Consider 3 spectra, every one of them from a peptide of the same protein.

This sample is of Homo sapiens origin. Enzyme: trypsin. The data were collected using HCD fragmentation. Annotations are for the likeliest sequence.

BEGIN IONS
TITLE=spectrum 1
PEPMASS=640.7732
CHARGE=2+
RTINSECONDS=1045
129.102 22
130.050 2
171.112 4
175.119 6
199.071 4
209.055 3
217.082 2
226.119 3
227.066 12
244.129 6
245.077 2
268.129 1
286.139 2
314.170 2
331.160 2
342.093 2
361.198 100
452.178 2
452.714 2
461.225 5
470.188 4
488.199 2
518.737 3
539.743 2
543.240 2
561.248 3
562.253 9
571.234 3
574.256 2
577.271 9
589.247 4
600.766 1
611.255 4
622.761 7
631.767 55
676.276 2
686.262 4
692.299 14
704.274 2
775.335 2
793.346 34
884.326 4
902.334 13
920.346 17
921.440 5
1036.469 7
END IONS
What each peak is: {"130.05": "a1", "175.12": "y1", "217.08": "a2", "227.07": "b2-18", "244.13": "internal-DK", "245.08": "b2", "331.16": "internal-SDK", "342.09": "b3-18", "361.20": "y2", "452.71": "y7-17^2", "461.23": "y7^2", "470.19": "b4-18", "488.20": "b4", "518.74": "y8^2", "561.25": "a5", "562.25": "y9^2", "571.23": "b5-18", "577.27": "y4", "589.25": "b5", "631.77": "parent-18^2", "676.28": "a6", "686.26": "b6-18", "692.30": "y5", "704.27": "b6", "775.34": "y6-18", "793.35": "y6", "902.33": "b8-18", "920.35": "b8", "921.44": "y7", "1036.47": "y8"}
Likeliest peptide: [+42.0106]-DSDKTDTDWR
Estimated confidence: 0.99
Competing matches: -

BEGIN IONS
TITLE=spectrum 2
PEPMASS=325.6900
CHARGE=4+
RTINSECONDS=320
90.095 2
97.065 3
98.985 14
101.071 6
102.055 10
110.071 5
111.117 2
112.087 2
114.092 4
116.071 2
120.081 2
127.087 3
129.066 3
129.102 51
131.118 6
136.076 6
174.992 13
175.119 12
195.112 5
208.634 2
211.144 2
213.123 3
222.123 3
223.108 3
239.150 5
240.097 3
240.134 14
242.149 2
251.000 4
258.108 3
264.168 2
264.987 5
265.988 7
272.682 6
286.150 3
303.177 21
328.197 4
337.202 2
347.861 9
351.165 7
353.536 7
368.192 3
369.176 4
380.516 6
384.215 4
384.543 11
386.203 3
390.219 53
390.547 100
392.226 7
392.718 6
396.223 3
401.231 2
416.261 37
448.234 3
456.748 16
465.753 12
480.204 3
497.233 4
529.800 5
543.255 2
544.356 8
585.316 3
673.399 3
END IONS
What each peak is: {"101.07": "immonium Q", "102.06": "immonium E", "112.09": "immonium R-17", "175.12": "y1", "208.63": "y3^2", "242.15": "b2", "264.17": "y4-17^2", "272.68": "y4^2", "286.15": "y2-17", "303.18": "y2", "328.20": "y5-18^2", "337.20": "y5^2", "353.54": "y8^3", "368.19": "internal-QKE-18", "386.20": "internal-QKE", "392.23": "y6-18^2", "392.72": "y6-17^2", "396.22": "y9^3", "401.23": "y6^2", "416.26": "y3", "456.75": "y7-18^2", "465.75": "y7^2", "529.80": "y8^2", "544.36": "y4", "585.32": "y9-17^2", "673.40": "y5"}
Likeliest peptide: LQKEQEKLQR
Estimated confidence: 0.99
Competing matches: -

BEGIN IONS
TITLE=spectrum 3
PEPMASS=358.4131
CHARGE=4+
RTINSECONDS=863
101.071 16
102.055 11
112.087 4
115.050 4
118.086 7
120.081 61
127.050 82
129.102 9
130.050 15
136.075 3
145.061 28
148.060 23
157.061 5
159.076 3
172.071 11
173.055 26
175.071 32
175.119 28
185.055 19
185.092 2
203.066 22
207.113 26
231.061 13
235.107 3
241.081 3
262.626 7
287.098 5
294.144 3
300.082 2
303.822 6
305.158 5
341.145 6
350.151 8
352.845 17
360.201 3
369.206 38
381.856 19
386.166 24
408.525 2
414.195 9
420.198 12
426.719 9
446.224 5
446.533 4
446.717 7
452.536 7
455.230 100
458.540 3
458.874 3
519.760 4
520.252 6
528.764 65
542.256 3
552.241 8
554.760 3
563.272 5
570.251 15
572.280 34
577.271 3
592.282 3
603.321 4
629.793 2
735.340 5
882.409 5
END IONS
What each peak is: {"112.09": "immonium R-17", "120.08": "immonium F", "136.08": "immonium Y", "145.06": "a2", "173.06": "b2", "175.07": "internal-DS-28", "175.12": "y1", "185.06": "internal-DS-18", "203.07": "internal-DS", "207.11": "internal-SF-28", "231.06": "internal-DD", "235.11": "internal-SF", "303.82": "y7^3", "305.16": "y4^2", "352.85": "y8^3", "360.20": "y5-18^2", "369.21": "y5^2", "381.86": "y9^3", "420.20": "y10^3", "426.72": "y6^2", "446.22": "y7-18^2", "446.72": "y7-17^2", "455.23": "y7^2", "458.54": "y11^3", "458.87": "y11^3 M+1", "519.76": "y8-18^2", "520.25": "y8-17^2", "528.76": "y8^2", "563.27": "y9-18^2", "572.28": "y9^2", "592.28": "y4-17", "629.79": "y10^2"}
Likeliest peptide: GDDSFGDKYRDR
Estimated confidence: 0.99
Competing matches: -

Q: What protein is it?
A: Eukaryotic translation initiation factor 4B (EIF4B, P23588).

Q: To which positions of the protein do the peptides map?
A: DSDKTDTDWR (191-200), GDDSFGDKYRDR (216-227), LQKEQEKLQR (380-389).

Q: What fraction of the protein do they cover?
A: The peptides include 32 of the 611 residues of the protein (5%).